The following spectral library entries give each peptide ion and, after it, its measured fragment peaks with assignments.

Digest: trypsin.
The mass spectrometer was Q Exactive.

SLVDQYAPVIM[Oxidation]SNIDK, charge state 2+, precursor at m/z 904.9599
	129.39 <0.079>
	136.08 <0.314> [Y immonium]
	137.17 <0.075>
	139.71 <0.061>
	143.38 <0.075>
	147.11 <0.082> [y1]
	148.57 <0.083>
	154.39 <0.069>
	156.21 <0.060>
	159.09 <0.072>
	160.58 <0.068>
	172.30 <0.097>
	173.13 <0.757> [a2]
	179.71 <0.065>
	187.13 <0.070>
	198.15 <0.071>
	201.12 <1.000> [b2]
	202.21 <0.068>
	211.39 <0.067>
	211.39 <0.061>
	213.16 <0.084> [internal LV]
	230.29 <0.072>
	235.03 <0.072>
	244.09 <0.235> [internal DQ]
	251.29 <0.061>
	262.14 <0.095> [y2]
	282.18 <0.079> [b3-H2O]
	284.65 <0.061>
	285.05 <0.077>
	287.61 <0.075>
	304.34 <0.069>
	318.87 <0.066>
	334.59 <0.064>
	343.16 <0.075> [internal VDQ]
	407.16 <0.146> [internal DQY]
	415.22 <0.080> [b4]
	417.61 <0.069>
	478.19 <0.071> [internal DQYA]
	487.17 <0.151>
	507.96 <0.064>
	522.34 <0.073>
	558.20 <0.075>
	576.30 <0.089> [y5]
	594.42 <0.059>
	671.96 <0.071>
	723.34 <0.119> [y6]
	763.76 <0.064>
	808.85 <0.085>
	886.43 <0.069>
	951.51 <0.096>
	968.54 <0.483> [y9-CH4SO]
	1032.54 <0.799> [y9]
	1039.58 <0.322> [y10-CH4SO]
	1103.57 <0.391> [y10]
	1202.64 <0.096> [y11-CH4SO]
	1249.33 <0.076>
	1266.63 <0.102> [y11]
	1509.71 <0.086> [y13]
	1587.27 <0.077>
	1599.23 <0.070>
Estimated probability: 99%

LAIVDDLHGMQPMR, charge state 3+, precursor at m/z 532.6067
	110.07 <0.484> [H immonium]
	113.74 <0.052>
	115.09 <0.028>
	119.05 <0.022>
	120.08 <0.671>
	129.10 <0.246>
	130.07 <0.166>
	130.09 <0.040>
	132.10 <0.023>
	133.06 <0.024>
	136.08 <0.345>
	141.10 <0.039>
	147.11 <0.103>
	148.56 <0.025>
	149.04 <0.023>
	155.08 <0.071>
	155.87 <0.022>
	157.13 <1.000> [a2]
	159.08 <0.039>
	159.09 <0.150>
	165.05 <0.030>
	166.06 <0.033>
	169.10 <0.048>
	171.11 <0.032>
	172.30 <0.029>
	175.12 <0.299> [y1]
	176.11 <0.125>
	177.10 <0.104>
	185.09 <0.023>
	185.13 <0.625> [b2]
	185.16 <0.358> [internal IV-CO]
	187.11 <0.034> [internal VD-CO]
	187.14 <0.041>
	195.09 <0.040> [internal HG]
	197.13 <0.027>
	199.18 <0.033>
	201.12 <0.052>
	203.10 <0.046>
	205.10 <0.030>
	207.11 <0.026>
	211.14 <0.024>
	211.78 <0.022>
	213.16 <0.137> [internal IV]
	215.10 <0.041> [internal VD]
	221.13 <0.080>
	223.16 <0.027> [internal LH-CO]
	231.11 <0.113>
	234.12 <0.027>
	234.14 <0.045>
	235.11 <0.153>
	239.09 <0.036>
	242.15 <0.036>
	245.08 <0.027>
	246.13 <0.031>
	249.12 <0.079>
	250.12 <0.032>
	251.15 <0.113> [internal LH]
	253.19 <0.026>
	258.96 <0.025>
	259.60 <0.027>
	260.11 <0.022> [internal MQ]
	268.17 <0.023>
	294.98 <0.023>
	298.21 <0.037> [b3]
	304.34 <0.057>
	307.12 <0.025>
	318.86 <0.023>
	325.50 <0.023>
	330.13 <0.148> [internal VDD]
	344.14 <0.026> [internal DDL]
	386.19 <0.052> [y3-NH3]
	386.20 <0.023>
	403.21 <0.239> [y3]
	415.66 <0.025>
	443.21 <0.102> [internal IVDD]
	502.61 <0.023>
	517.27 <0.082>
	552.28 <0.043>
	563.59 <0.027>
	580.27 <0.032>
	581.32 <0.031>
	588.37 <0.027>
	598.27 <0.024>
	600.27 <0.047> [y10^2+]
	609.32 <0.192>
	659.37 <0.146>
	662.31 <0.111> [y5]
	703.35 <0.107>
	716.40 <0.026>
	719.33 <0.799> [y6]
	800.05 <0.026>
	816.43 <0.095>
	837.42 <0.026>
	856.39 <0.364> [y7]
	879.49 <0.031>
	932.44 <0.027>
	969.47 <0.028> [y8]
	1084.50 <0.048> [y9]
	1199.53 <0.174> [y10]
	1298.59 <0.038> [y11]
Estimated probability: 99%

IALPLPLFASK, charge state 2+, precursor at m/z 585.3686
	84.05 <0.022>
	84.08 <0.020> [K-NH3 immonium]
	85.04 <0.022>
	86.10 <1.000> [L/I immonium]
	88.04 <0.060>
	99.08 <0.027>
	102.06 <0.031>
	109.07 <0.020>
	113.74 <0.010>
	120.08 <0.027> [F immonium]
	127.05 <0.040>
	129.10 <0.020> [y1-H2O]
	133.04 <0.042>
	136.08 <0.131>
	137.06 <0.028>
	145.06 <0.055>
	147.11 <0.025> [y1]
	157.13 <0.300> [a2]
	159.08 <0.011> [internal AS]
	173.06 <0.081>
	183.15 <0.319> [internal LP-CO]
	185.13 <0.844> [b2]
	211.14 <0.255> [internal LP]
	229.12 <0.012>
	230.08 <0.024>
	234.15 <0.023> [y2]
	237.12 <0.030>
	246.13 <0.011>
	251.07 <0.073>
	253.19 <0.051>
	265.12 <0.011>
	285.12 <0.011>
	290.08 <0.021>
	293.11 <0.019>
	298.21 <0.026> [b3]
	305.18 <0.025> [y3]
	308.20 <0.024> [internal PLP]
	313.11 <0.021>
	324.23 <0.023> [internal LPL]
	358.21 <0.071> [internal PLF]
	401.29 <0.010>
	416.30 <0.012>
	421.28 <0.029> [internal LPLP]
	429.25 <0.056> [internal PLFA]
	452.25 <0.081> [y4]
	453.15 <0.020>
	500.36 <0.020>
	516.28 <0.023> [internal PLFAS]
	529.38 <0.045>
	540.36 <0.011>
	565.34 <0.021> [y5]
	568.35 <0.032> [internal PLPLF]
	611.39 <0.017>
	628.45 <0.044>
	629.40 <0.010>
	639.39 <0.064> [internal PLPLFA]
	644.38 <0.021> [y6-H2O]
	662.39 <0.468> [y6]
	757.49 <0.060>
	775.47 <0.050> [y7]
	856.56 <0.047>
	872.52 <0.329> [y8]
	970.65 <0.011>
	985.61 <0.021> [y9]
	1056.65 <0.012> [y10]
Estimated probability: 99%

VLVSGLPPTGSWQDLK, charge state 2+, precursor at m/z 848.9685
	118.05 <0.019>
	118.75 <0.023>
	120.08 <0.217>
	126.00 <0.024>
	127.57 <0.021>
	128.76 <0.019>
	129.10 <0.151> [y1-H2O]
	129.41 <0.021>
	129.69 <0.018>
	130.07 <0.033>
	130.09 <0.039> [y1-NH3]
	136.08 <0.094>
	142.76 <0.018>
	147.11 <0.044> [y1]
	148.55 <0.019>
	159.09 <0.036> [W immonium]
	164.59 <0.020>
	169.10 <0.022> [internal VS-H2O]
	171.08 <0.022>
	171.11 <0.021> [internal GL]
	172.28 <0.023>
	173.09 <0.022>
	173.13 <0.025>
	175.12 <0.102>
	183.15 <0.032>
	185.16 <0.299> [a2]
	187.11 <0.085> [internal VS]
	189.41 <0.019>
	197.13 <0.019>
	199.18 <0.023>
	199.25 <0.020>
	200.14 <0.025>
	201.12 <0.042> [internal DL-CO]
	212.10 <0.021>
	213.16 <0.371> [b2]
	215.14 <0.020>
	226.12 <0.149> [internal VSG-H2O]
	229.12 <0.018> [internal DL]
	240.36 <0.022>
	242.15 <0.024>
	244.13 <0.116> [internal VSG]
	245.08 <0.024>
	253.23 <0.035>
	258.14 <0.145> [internal SGL]
	260.20 <0.077> [y2]
	267.03 <0.019>
	267.13 <0.019>
	270.18 <0.036>
	281.22 <0.044>
	286.20 <0.017>
	296.06 <0.017>
	300.71 <0.017>
	312.23 <0.033> [b3]
	327.40 <0.019>
	329.22 <0.106>
	331.27 <0.018>
	339.20 <0.166>
	353.34 <0.017>
	357.21 <0.274> [y3-H2O]
	358.24 <0.019>
	371.23 <0.044>
	375.22 <0.023> [y3]
	383.26 <0.024>
	411.26 <0.040>
	425.28 <0.026>
	428.28 <0.027> [a5]
	438.27 <0.023> [b5-H2O]
	442.30 <0.090>
	452.29 <0.030>
	456.28 <0.125> [b5]
	470.30 <0.308>
	524.34 <0.030>
	541.37 <0.037> [a6]
	564.79 <0.035> [y10^2+]
	569.37 <0.021> [b6]
	582.87 <0.019>
	616.27 <0.019>
	644.84 <0.018>
	754.35 <0.024>
	833.41 <0.023> [y7]
	869.38 <0.218>
	876.94 <0.019>
	892.78 <0.018>
	893.45 <0.022>
	894.46 <0.040>
	916.45 <0.028> [y8-H2O]
	934.46 <0.030> [y8]
	982.46 <0.034>
	1000.47 <0.032>
	1018.24 <0.022>
	1031.51 <0.084> [y9]
	1111.55 <0.027>
	1128.57 <1.000> [y10]
	1128.72 <0.020>
	1172.68 <0.020>
	1223.05 <0.021>
	1290.37 <0.021>
	1359.53 <0.019>
	1385.70 <0.044> [y13]
	1543.92 <0.025>
Estimated probability: 99%